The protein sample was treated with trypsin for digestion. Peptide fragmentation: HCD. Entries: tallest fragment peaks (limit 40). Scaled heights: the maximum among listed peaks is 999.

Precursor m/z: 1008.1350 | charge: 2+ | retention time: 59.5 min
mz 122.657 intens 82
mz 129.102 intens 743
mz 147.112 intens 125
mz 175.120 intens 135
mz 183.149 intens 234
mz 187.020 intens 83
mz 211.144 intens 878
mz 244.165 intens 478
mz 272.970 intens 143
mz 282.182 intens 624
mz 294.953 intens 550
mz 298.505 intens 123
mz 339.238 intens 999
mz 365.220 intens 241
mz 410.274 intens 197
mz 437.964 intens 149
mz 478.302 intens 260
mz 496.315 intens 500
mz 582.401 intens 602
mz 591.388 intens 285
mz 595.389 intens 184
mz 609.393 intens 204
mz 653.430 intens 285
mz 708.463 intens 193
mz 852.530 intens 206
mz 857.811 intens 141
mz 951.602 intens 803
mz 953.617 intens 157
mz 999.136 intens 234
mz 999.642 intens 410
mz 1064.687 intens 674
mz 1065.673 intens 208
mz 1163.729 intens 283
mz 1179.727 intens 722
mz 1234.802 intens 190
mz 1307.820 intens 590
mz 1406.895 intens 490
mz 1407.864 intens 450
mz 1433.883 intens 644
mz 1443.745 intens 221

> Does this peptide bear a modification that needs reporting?
None.

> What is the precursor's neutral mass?
2014.255 Da [(m/z − 1.00728) × 2].

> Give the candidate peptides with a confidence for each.
LPLATIVKDLVAQAPLKPK
Estimated probability: 98%
Runners-up: -

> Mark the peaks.
y(1)-H2O 129.10
y(1) 147.11
a(2) 183.15
b(2) 211.14
y(2) 244.17
PLA internal 282.18
PLK internal 339.24
APLK internal 410.27
b(5)-H2O 478.30
b(5) 496.32
y(5) 582.40
b(6)-H2O 591.39
b(6) 609.39
y(6) 653.43
b(7) 708.46
y(8) 852.53
b(9) 951.60
p-H2O^2 999.14
p-H2O^2 isotope 999.64
b(10) 1064.69
b(11) 1163.73
y(11) 1179.73
y(12) 1307.82
y(13) 1406.90
b(14) 1433.88

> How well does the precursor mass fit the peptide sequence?
A theoretical m/z of 1008.1350 puts the error at 0.0 ppm.

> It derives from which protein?
Metastasis-associated protein MTA2 (MTA2, O94776), residues 515 to 533.